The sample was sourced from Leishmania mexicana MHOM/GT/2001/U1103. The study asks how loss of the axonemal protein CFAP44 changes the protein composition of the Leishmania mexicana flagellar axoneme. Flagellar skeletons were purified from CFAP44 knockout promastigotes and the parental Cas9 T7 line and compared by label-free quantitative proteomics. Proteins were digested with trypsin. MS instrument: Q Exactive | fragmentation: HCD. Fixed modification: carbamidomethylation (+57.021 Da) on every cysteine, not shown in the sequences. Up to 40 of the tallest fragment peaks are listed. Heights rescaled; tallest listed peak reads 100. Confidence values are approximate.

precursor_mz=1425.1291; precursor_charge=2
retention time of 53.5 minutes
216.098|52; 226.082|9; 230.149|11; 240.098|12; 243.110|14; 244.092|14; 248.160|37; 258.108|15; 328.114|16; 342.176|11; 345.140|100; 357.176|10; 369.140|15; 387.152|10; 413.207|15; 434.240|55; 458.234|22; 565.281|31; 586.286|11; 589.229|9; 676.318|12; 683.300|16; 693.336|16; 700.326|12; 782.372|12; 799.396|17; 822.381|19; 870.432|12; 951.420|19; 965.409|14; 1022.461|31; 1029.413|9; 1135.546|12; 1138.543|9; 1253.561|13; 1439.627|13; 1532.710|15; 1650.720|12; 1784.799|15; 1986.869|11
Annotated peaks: 345.14 b3+, 434.24 y3+, 216.10 b2+, 248.16 y2+, 1022.46 y8+, 565.28 y4+, 822.38 y6+, 951.42 y7+, 799.40 b7+, 683.30 b6-NH3+, 693.34 y5+, 328.11 b3-NH3+, 1532.71 y13-CH4SO+, 1784.80 y15-CH4SO+, 258.11 int. EQ, 369.14 int. EEQ-H2O, 244.09 int. NE, 243.11 int. QN, 1439.63 b13+, 1253.56 b11+, 1650.72 b15-CH4SO+, 782.37 b7-NH3+, 676.32 y5-NH3+, 1135.55 y9+, 700.33 b6+, 240.10 int. EQ-H2O, 870.43 b8+, 230.15 y2-H2O+, 342.18 int. QNV, 1986.87 y17-CH4SO+, 586.29 b5+, 387.15 int. EEQ, 357.18 int. NEI, 226.08 int. NE-H2O
Possible peptides:
  TNEIQNVAMHDGEM[Oxidation]QIAEEQMWTK (99%)
Modified residues: oxidation on M14 | Elemental formula: C118H185N33O43S3 | Precursor mass error: -1.0 ppm | Share of listed intensity explained: 90% | Neutral mass: 2848.244 Da | Order not shown by the fragments: T1-N2, I4-Q5, M9-D11, G12-E13, M14-Q15, T23-K24